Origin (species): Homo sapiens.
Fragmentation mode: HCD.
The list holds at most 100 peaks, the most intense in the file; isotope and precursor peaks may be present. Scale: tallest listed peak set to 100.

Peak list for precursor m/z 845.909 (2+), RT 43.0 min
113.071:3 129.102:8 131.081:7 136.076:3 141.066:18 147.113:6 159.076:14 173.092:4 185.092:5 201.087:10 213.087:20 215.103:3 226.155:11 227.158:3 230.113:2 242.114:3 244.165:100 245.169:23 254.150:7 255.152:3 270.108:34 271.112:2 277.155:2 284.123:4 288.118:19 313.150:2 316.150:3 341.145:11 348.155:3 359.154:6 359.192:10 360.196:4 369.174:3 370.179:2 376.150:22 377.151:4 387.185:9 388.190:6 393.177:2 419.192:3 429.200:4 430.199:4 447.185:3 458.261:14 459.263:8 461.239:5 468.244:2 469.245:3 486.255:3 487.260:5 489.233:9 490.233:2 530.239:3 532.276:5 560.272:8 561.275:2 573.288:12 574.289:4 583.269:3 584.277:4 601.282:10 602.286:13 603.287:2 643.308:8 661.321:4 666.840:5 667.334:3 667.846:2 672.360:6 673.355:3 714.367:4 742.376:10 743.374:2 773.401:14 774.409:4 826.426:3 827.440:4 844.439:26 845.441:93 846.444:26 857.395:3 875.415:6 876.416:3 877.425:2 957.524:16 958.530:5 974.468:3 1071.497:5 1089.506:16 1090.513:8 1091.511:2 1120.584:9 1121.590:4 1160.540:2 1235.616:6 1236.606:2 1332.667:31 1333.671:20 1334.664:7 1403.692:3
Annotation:
- 147.113: y1
- 244.165: y2
- 359.192: y3
- 458.261: y4
- 573.288: y5
- 672.360: y6
- 773.401: y7
- 957.524: y9
- 1120.584: y10
- 1235.616: y11
- 1332.667: y12
- 666.840: y12(2+)
- 1403.692: y13
- 159.076: b2
- 288.118: b3
- 359.154: b4
- 129.102: y1-18
- 226.155: y2-18
- 826.426: y8-18
- 141.066: b2-18
- 270.108: b3-18
- 341.145: b4-18
- 131.081: a2
- 173.092: int AT
- 185.092: int PD-28
- 201.087: int EA
- 213.087: int PD
- 215.103: int VD
- 277.155: int YL
- 284.123: int APD
- 316.150: int TVD
- 376.150: int PDY
- 387.185: int ATVD
- 429.200: int VDVD
- 447.185: int APDY
- 489.233: int PDYL
- 560.272: int PDYLA
- 661.321: int PDYLAT
- 136.076: immonium Y
- 227.158: y2-18 isotope
- 245.169: y2 isotope
- 271.112: b3-18 isotope
- 360.196: y3 isotope
- 377.151: int PDY isotope
- 459.263: y4 isotope
- 490.233: int PDYL isotope
- 561.275: int PDYLA isotope
- 574.289: y5 isotope
- 774.409: y7 isotope
- 958.530: y9 isotope
- 1121.590: y10 isotope
- 1333.671: y12 isotope
- 1334.664: y12 2nd isotope
Peptide call: GTEAPDYLATVDVDPK
Probability correct: 0.99
PTMs: none
Chemical formula: C74H115N17O28
Backbone bonds with an ion: 13 of 15
Protein match: Methanethiol oxidase (SELENBP1, Q13228)
Species: Homo sapiens